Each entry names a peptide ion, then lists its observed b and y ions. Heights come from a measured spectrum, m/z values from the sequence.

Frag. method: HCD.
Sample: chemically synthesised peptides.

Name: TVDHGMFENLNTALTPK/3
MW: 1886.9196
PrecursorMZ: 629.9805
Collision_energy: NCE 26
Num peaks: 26
147.113 5 y1
201.123 7 b2
244.166 41 y2
315.695 1 y6 2+
345.213 26 y3
429.258 2 y8 2+
453.209 4 b4
458.297 13 y4
459.195 9 b8 2+
510.231 4 b5
516.216 27 b9 2+
529.334 30 y5
572.758 18 b10 2+
629.780 4 b11 2+
630.382 73 y6
641.271 24 b6
680.304 12 b12 2+
744.425 100 y7
788.340 21 b7
822.888 4 b15 2+
844.409 6 y15 2+
857.509 14 y8
917.382 36 b8
971.552 13 y9
1031.425 80 b9
1144.509 15 b10

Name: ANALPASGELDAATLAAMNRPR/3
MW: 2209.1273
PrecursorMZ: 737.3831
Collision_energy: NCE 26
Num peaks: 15
175.119 1 y1
186.087 5 b2
214.640 1 y3 2+
257.124 22 b3
272.172 1 y2
370.208 4 b4
586.322 1 y11 2+
700.377 1 y13 2+
793.409 2 y15 2+
836.925 4 y16 2+
872.444 2 y17 2+
920.970 100 y18 2+
977.512 4 y19 2+
1013.031 2 y20 2+
1171.636 1 y11

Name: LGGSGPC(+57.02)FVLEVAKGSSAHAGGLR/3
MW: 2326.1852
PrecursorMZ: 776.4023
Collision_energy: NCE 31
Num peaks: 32
171.113 35 b2
175.119 28 y1
228.134 28 b3
305.675 6 y6 2+
315.166 13 b4
372.188 7 b5
384.709 5 y8 2+
402.246 9 y4
456.736 12 y10 2+
473.283 15 y5
520.783 21 y11 2+
556.302 26 y12 2+
605.836 38 y13 2+
610.342 22 y6
670.357 38 y14 2+
681.379 14 y7
726.900 83 y15 2+
768.411 25 y8
849.968 45 y17 2+
855.443 21 y9
912.465 89 y10
929.983 36 y18 2+
978.510 100 y19 2+
1007.020 80 y20 2+
1040.560 35 y11
1050.536 19 y21 2+
1079.047 22 y22 2+
1107.558 67 y23 2+
1111.597 35 y12
1210.665 18 y13
1339.708 15 y14
1452.792 15 y15